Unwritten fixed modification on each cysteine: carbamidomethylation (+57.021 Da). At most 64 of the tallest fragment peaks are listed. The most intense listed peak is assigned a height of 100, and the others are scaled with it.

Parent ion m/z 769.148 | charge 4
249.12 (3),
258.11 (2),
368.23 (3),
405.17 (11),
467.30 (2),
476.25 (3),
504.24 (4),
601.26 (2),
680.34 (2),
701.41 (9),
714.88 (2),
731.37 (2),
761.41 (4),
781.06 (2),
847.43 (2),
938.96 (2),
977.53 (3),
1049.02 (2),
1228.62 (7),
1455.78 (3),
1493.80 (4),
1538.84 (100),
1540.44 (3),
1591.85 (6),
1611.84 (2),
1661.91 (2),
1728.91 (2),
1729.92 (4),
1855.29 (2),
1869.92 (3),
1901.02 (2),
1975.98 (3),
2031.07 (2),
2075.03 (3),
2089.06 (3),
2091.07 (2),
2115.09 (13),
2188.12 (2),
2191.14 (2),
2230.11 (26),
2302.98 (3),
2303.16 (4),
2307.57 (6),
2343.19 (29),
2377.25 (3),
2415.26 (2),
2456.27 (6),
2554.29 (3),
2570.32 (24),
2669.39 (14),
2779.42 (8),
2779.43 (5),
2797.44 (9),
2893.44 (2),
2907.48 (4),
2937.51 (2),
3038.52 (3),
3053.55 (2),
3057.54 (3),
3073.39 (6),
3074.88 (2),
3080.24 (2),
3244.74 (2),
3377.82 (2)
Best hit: FEQVNLLDSEAVHHLIHDFQPHVIVH
Confidence: 99%
Close rivals: none in contention
Chemical formula: C141H209N39O39 | Monoisotopic mass: 3072.5570 Da | Intensity explained: 47% | Cleavages seen: 13 of 25 | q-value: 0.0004 | Protein match: Methionine adenosyltransferase 2 subunit beta (Mat2b, Q99LB6) | Position in protein: 67-92 | Observed mass: 3072.563 Da
Fragment matches: 2343.19 y20; 2230.11 y19; 2570.32 y22; 2669.39 y23; 2115.09 y18; 405.17 b3; 701.41 y6; 2797.44 y24; 1228.62 y10; 1591.85 y13; 2456.27 y21; 2779.43 y24-H2O; 504.24 b4; 1729.92 y14 isotope; 249.12 a2; 476.25 a4; 368.23 y3; 467.30 y4; 731.37 b6; 601.26 b5-NH3; 258.11 internal EQ; 1728.91 y14

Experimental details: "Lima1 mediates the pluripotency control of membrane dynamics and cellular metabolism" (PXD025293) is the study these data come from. The sample was obtained from Mus musculus. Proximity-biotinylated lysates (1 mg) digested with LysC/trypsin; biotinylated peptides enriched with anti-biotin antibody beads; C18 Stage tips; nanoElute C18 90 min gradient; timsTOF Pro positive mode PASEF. Sample conditions: treatment: proximity-dependent biotinylation of Lima1 interactors; extract: anti-biotin antibody enrichment of biotinylated peptides. Proteolytic enzyme: trypsin. Mass spectrometer: timsTOF Pro. Charge deconvolution was applied to those fragments whose charge was readable.